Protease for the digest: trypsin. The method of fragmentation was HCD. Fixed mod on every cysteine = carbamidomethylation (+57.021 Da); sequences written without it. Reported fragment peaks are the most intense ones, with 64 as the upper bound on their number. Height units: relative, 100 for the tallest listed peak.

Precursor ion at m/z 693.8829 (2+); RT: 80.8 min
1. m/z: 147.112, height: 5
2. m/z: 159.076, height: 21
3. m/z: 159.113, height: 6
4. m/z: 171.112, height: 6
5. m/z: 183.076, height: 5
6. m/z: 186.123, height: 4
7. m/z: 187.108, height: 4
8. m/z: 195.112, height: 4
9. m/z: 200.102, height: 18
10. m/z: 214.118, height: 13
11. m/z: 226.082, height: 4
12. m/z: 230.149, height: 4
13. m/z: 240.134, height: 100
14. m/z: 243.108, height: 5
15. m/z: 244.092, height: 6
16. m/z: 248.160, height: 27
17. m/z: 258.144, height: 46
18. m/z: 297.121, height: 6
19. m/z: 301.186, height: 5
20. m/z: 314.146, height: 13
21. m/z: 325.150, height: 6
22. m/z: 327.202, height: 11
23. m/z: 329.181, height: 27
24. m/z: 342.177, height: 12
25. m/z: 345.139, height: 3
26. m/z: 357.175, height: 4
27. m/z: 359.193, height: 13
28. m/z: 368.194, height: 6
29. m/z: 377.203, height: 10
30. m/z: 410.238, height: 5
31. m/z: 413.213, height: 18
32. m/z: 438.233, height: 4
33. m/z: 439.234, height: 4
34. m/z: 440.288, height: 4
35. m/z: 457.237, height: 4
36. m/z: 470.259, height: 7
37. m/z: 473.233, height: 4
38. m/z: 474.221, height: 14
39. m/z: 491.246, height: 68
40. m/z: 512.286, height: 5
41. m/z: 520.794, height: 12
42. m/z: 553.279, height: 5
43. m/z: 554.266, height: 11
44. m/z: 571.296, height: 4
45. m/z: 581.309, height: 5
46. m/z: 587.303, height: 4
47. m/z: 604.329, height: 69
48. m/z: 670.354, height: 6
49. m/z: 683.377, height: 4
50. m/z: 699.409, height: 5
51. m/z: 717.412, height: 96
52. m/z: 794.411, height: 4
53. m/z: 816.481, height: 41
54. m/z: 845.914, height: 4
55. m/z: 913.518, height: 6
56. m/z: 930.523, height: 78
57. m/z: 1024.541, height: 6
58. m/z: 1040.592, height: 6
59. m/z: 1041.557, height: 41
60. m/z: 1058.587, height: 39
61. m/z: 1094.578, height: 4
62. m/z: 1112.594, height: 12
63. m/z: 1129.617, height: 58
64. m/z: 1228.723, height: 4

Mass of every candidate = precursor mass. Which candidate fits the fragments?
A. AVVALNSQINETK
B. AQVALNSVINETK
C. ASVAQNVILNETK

C. Number of matched b and y ions: 6 for A, 6 for B and 15 for C.

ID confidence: high, 99%
Annotated peaks: 147.11 -> y1+, 159.08 -> b2+, 159.11 -> internal-SV-CO, 171.11 -> internal-VA, 186.12 -> internal-NV-CO, 187.11 -> internal-SV, 200.10 -> internal-AQ, 214.12 -> internal-NV, 226.08 -> internal-NE-H2O, 230.15 -> a3+, 240.13 -> b3-H2O+, 243.11 -> internal-QN, 244.09 -> internal-NE, 248.16 -> y2+, 258.14 -> b3+, 301.19 -> a4+, 314.15 -> internal-AQN, 327.20 -> internal-NVI, 329.18 -> b4+, 342.18 -> internal-QNV, 345.14 -> internal-NET, 357.18 -> internal-LNE, 359.19 -> y3-H2O+, 377.20 -> y3+, 413.21 -> internal-VAQN, 440.29 -> internal-NVIL, 457.24 -> b5+, 470.26 -> internal-ILNE, 473.23 -> y4-H2O+, 474.22 -> y4-NH3+, 491.25 -> y4+, 520.79 -> y9-H2O++, 587.30 -> y5-NH3+, 604.33 -> y5+, 670.35 -> b7+, 699.41 -> y6-H2O+, 717.41 -> y6+, 816.48 -> y7+, 930.52 -> y8+, 1041.56 -> y9-NH3+, 1058.59 -> y9+, 1112.59 -> y10-NH3+, 1129.62 -> y10+